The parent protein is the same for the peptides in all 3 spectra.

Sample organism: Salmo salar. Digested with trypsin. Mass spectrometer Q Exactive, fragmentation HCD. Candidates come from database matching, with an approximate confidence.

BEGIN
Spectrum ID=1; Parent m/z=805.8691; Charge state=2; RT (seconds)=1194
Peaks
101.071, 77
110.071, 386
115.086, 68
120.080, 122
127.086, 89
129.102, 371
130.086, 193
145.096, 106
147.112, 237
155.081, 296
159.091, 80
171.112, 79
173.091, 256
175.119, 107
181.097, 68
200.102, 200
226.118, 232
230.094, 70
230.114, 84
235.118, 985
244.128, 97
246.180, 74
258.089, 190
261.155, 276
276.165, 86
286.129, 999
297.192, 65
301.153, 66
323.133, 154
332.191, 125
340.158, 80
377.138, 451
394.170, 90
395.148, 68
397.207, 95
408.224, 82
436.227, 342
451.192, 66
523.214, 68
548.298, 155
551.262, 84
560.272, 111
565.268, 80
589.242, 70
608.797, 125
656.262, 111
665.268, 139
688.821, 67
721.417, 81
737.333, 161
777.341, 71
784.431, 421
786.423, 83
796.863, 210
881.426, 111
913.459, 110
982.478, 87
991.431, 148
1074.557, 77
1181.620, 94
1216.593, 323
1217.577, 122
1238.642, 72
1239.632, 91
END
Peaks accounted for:
- b2, 235.118
- b3-H2O, 377.138
- imm H, 110.071
- y1-H2O, 129.102
- y11, 1216.593
- y1, 147.112
- precursor-H2O++, 796.863
- y1-NH3, 130.086
- y13++, 737.333
- y5, 548.298
- y11++, 608.797
- imm F, 120.080
- y10++, 560.272
- y8, 881.426
- y9, 982.478
- y10-H2O++, 551.262
- y2, 246.180
- b10++, 589.242
- b3, 395.148
- b9-H2O++, 523.214
- y12++, 688.821
Suggested sequence: HPC(+57.02)PHTFADNSTVK (confident)

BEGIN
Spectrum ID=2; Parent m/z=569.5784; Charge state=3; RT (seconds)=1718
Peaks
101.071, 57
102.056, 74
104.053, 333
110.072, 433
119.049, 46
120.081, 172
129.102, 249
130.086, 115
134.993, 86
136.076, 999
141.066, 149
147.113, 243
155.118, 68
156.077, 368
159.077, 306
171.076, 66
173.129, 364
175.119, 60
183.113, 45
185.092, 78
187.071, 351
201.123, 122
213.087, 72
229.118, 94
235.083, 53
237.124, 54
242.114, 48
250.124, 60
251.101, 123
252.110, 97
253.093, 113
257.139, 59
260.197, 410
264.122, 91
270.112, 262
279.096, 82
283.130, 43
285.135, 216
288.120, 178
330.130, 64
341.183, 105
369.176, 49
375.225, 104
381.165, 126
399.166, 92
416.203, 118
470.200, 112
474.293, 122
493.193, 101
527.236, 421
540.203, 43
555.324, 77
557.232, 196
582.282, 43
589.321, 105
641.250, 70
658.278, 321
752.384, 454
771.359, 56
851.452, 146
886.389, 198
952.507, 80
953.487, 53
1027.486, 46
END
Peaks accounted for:
- imm Y, 136.076
- imm H, 110.072
- b4, 527.236
- y1, 156.077
- imm M, 104.053
- b5, 658.278
- internal SA, 159.077
- y5-H2O++, 270.112
- b2, 285.135
- b7, 886.389
- y5, 557.232
- internal SAE, 288.120
- imm F, 120.081
- internal SA-H2O, 141.066
- b3-H2O, 381.165
- internal DY-CO, 251.101
- internal LD-CO, 201.123
- y2-NH3, 253.093
- y4, 470.200
- y2-H2O, 252.110
- internal LD, 229.118
- y3, 399.166
- b4++, 264.122
- internal DY, 279.096
- imm E, 102.056
- b5-NH3, 641.250
- a2, 257.139
- imm Q, 101.071
- b6, 771.359
- y5-NH3, 540.203
Suggested sequence: HFNQMLDYTSAENH (confident)

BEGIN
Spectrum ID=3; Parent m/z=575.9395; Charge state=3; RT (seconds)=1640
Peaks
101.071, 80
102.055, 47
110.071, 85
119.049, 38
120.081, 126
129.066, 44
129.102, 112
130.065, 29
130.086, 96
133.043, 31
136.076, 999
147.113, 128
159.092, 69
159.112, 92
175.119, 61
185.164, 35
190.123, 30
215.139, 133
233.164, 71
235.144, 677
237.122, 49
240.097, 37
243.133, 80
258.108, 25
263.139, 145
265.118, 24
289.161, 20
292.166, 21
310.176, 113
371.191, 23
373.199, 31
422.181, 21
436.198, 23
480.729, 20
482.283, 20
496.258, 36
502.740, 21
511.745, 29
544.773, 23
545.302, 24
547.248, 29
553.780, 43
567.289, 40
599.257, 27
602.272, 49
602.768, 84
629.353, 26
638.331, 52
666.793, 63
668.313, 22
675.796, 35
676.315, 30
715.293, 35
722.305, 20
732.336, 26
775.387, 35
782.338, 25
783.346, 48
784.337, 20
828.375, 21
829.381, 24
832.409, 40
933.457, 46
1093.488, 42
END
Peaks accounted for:
- imm Y, 136.076
- a2, 235.144
- b2, 263.139
- internal IE-CO, 215.139
- y1, 147.113
- y2, 310.176
- y1-H2O, 129.102
- y1-NH3, 130.086
- imm H, 110.071
- y10-NH3++, 602.768
- internal IE, 243.133
- imm Q, 101.071
- imm W, 159.092
- y11-H2O++, 666.793
- y5, 638.331
- y10-H2O++, 602.272
- imm E, 102.055
- y8, 933.457
- y9, 1093.488
- y7, 832.409
- y4, 567.289
- internal EQ-H2O, 240.097
- y3, 496.258
- y11++, 675.796
- y6, 775.387
- imm C(cam), 133.043
- y9++, 547.248
- y12++, 732.336
- internal EQ, 258.108
- internal IEQ, 371.191
- y2-H2O, 292.166
Suggested sequence: YVIEQC(+57.02)TGHAAWYK (confident)

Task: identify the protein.
Lectin (LOC106597314, A0A1S3QVR5).

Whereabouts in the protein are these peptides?
HPCPHTFADNSTVK (17-30), YVIEQCTGHAAWYK (35-48), HFNQMLDYTSAENH (56-69).

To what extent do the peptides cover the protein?
42/201 residues (21%).